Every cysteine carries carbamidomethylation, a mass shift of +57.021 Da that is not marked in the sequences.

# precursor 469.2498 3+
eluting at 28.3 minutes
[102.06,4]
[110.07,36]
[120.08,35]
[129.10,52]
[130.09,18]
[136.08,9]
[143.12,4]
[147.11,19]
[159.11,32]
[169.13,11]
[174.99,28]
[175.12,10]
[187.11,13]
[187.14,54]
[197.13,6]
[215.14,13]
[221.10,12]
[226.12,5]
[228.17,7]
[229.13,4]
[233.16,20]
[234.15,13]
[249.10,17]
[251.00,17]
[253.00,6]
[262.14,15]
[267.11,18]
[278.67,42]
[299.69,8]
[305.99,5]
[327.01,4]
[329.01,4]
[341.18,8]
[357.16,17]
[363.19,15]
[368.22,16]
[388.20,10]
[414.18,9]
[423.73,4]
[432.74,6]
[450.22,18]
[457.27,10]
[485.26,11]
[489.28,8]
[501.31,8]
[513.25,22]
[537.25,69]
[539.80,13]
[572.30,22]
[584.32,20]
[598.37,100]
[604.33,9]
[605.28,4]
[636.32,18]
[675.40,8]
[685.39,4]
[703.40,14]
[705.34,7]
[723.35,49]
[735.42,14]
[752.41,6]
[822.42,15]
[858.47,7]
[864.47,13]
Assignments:
147.11 → y1
262.14 → y2
363.19 → y3
450.22 → y4
537.25 → y5
636.32 → y6
723.35 → y7
822.42 → y8
228.17 → b2
388.20 → b3
485.26 → b4
584.32 → b5
129.10 → y1-18
130.09 → y1-17
705.34 → y7-18
752.41 → b7-18
357.16 → internal CPV
Match: VKCPVVSVSSTDK - confident, 99%
Theoretical neutral mass: 1404.7283 Da
Intensity explained: 34%
Organism: Clostridioides difficile
Precursor neutral mass: 1404.728 Da
Residues whose order the peaks leave open: V1-K2

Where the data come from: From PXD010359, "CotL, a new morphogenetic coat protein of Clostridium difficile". Sample origin: Clostridioides difficile 630. Sample details: strain: 630; material: spores; extract: total spore proteins, urea 8 M. The digest was prepared with trypsin. Acquisition: HCD on Q Exactive HF.